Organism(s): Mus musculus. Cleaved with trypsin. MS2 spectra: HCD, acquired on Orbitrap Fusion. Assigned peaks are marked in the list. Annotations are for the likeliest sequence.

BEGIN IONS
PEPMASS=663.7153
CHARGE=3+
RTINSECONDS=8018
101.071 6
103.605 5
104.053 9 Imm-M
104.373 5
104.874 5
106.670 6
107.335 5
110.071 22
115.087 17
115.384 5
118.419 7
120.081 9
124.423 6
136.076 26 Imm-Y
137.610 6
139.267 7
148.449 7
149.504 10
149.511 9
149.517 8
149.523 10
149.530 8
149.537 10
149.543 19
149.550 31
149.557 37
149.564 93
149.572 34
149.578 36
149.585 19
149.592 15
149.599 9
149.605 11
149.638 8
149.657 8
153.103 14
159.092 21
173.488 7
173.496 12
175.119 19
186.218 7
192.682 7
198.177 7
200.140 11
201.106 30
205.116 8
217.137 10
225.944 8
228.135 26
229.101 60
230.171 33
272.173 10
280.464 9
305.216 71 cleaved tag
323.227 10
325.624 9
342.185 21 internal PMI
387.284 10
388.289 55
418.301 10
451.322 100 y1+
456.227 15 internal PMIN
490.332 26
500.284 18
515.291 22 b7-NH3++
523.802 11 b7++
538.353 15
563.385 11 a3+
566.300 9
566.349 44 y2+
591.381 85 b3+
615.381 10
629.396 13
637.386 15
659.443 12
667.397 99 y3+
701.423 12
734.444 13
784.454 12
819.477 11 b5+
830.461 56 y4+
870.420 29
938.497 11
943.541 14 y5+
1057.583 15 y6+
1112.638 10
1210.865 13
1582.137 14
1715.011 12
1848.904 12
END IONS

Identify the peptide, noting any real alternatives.
TGK(tmtpro)PMINLYTDK(tmtpro)
Confidence: secure

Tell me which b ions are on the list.
b3, b5 and b7.